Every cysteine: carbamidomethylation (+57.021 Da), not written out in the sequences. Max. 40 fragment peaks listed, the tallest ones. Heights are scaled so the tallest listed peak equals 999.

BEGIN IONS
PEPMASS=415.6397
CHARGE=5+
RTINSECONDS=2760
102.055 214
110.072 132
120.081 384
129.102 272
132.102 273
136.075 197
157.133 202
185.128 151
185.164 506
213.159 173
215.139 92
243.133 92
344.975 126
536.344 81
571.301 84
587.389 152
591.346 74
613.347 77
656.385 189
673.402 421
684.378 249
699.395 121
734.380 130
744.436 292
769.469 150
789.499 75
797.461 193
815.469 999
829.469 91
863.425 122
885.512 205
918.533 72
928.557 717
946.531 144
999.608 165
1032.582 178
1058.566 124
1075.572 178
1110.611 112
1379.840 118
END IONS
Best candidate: VLKKSNFEEALAAHKYLL
Confidence in the match: very strong
Modified residues: none; Calculated monoisotopic mass: 2073.1623 Da; Mass error: -0.1 ppm; Bonds covered: 9 of 17; From protein: Protein disulfide-isomerase (P4hb, P09103); Residues: 30-47; Organism: Mus musculus; Precursor neutral mass: 2073.162 Da; Order taken from the database: V1-L2, K3-E8, K15-L17
Matched peaks:
132.102	y1
536.344	y4
673.402	y5
744.436	y6
815.469	y7
928.557	y8
999.608	y9
213.159	b2
946.531	b8
1075.572	b9
656.385	y5-NH3
1110.611	y10-H2O
185.164	a2
918.533	a8
157.133	int AL-CO
185.128	int AL
102.055	E immonium
110.072	H immonium
120.081	F immonium
136.075	Y immonium

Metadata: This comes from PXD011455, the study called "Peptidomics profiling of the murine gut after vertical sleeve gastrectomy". Sample organism: Mus musculus. The study asks whether raised plasma GLP-1 and PYY after bariatric surgery come from changes in gut hormone production. Peptides were profiled in stomach, intestinal regions and pancreas of mice after vertical sleeve gastrectomy or sham surgery. Peptides analyzed as is, no protease digest. The mass spectrometer was Q Exactive.